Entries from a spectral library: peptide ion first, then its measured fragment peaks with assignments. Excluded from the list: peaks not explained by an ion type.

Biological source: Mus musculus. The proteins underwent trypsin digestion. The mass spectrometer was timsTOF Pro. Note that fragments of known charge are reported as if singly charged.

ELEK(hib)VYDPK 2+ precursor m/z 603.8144
244.165 28 y2
359.191 15 y3
522.253 41 y4
568.297 93 b4-H2O
621.322 100 y5
667.364 61 b5-H2O
685.377 15 b5
830.428 7 b6-H2O
835.453 36 y6
848.432 16 b6
947.480 4 y7-NH3
963.467 7 b7
964.497 63 y7
Reliability: 0.90